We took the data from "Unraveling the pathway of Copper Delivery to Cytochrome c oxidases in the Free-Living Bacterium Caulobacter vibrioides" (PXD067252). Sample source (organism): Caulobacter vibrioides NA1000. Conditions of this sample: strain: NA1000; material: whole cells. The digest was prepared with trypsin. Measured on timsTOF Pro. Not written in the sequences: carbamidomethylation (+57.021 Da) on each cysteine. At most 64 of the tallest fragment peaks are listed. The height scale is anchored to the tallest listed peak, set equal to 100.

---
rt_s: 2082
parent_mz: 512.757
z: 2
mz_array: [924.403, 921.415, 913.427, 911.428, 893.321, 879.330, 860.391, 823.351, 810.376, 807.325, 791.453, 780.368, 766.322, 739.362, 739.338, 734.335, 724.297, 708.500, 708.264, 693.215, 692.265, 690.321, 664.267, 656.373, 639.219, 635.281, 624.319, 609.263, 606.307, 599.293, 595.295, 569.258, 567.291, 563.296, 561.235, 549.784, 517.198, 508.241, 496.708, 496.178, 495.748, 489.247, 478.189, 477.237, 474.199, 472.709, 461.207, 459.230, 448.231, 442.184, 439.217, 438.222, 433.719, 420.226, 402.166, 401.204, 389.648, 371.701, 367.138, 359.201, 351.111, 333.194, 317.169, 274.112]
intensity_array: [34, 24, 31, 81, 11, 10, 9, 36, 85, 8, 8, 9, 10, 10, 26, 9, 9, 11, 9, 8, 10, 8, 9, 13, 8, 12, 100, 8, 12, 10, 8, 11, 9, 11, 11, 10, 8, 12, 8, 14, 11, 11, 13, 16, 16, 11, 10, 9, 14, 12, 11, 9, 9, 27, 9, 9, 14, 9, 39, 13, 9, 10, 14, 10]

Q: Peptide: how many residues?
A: A total of 9 residues.

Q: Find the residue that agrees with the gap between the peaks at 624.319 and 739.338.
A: The observed gap, 115.019, agrees with the residue mass of aspartate (D), 115.027.

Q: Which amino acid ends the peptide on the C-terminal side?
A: The residue is lysine (K).

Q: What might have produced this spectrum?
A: LTADFGSWK
Certainty: 0.99
Other contenders: none in contention

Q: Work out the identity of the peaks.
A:
* 624.319 = y5
* 810.376 = y7
* 911.428 = y8
* 420.226 = y3
* 739.338 = y6
* 477.237 = y4
* 606.307 = y5-18
* 333.194 = y2
* 401.204 = b4
* 459.230 = y4-18
* 860.391 = b8-18